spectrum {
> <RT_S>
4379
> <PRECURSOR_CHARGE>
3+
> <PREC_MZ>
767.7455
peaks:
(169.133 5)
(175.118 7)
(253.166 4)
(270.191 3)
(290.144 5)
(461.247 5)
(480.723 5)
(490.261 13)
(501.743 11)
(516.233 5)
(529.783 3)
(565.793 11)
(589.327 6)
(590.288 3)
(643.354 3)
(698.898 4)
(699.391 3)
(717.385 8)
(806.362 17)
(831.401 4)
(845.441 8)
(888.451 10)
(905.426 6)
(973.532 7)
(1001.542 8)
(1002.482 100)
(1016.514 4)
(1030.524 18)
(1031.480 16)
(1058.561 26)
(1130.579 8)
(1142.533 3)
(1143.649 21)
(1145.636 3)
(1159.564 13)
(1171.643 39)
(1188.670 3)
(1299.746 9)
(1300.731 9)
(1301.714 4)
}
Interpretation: IRFPETSGIGIKPVSEEGTQR (almost certain)
Molecular formula: C100H165N29O33
Precursor error: +1.0 ppm
Explained intensity: 68%
Bonds covered: 12 of 20
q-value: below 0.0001
Protein: Isocitrate dehydrogenase [NADP] (BATR1942_12350, A0ABM5M049)
Location: 179-199
Precursor neutral mass: 2300.215 Da
Marked peaks: 175.118 = y1, 461.247 = y4, 590.288 = y5, 806.362 = y7, 905.426 = y8, 1002.482 = y9, 501.743 = y9²⁺, 1130.579 = y10, 565.793 = y10²⁺, 1016.514 = y19²⁺, 270.191 = b2, 643.354 = b5, 888.451 = b8, 1001.542 = b9, 1058.561 = b10, 529.783 = b10²⁺, 1171.643 = b11, 1299.746 = b12, 698.898 = b13²⁺, 253.166 = b2-NH3, 1143.649 = a11
Likely interfering peptide: M(ox)KEPTLDEAIEGQQQVTVDR (3+), giving 290.144 = y2, 490.261 = y4, 589.327 = y5, 717.385 = y6, 845.441 = y7, 1030.524 = y9, 1159.564 = y10

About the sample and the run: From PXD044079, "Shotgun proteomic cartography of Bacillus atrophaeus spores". The analysed material came from Bacillus atrophaeus ATCC 9372. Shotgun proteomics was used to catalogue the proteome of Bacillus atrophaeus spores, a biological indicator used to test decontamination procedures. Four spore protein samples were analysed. Sample details: strain: ATCC 9372; material: spores; extract: SDS-PAGE single band, trypsin digest. Proteins were digested with trypsin. The data come from Q Exactive HF.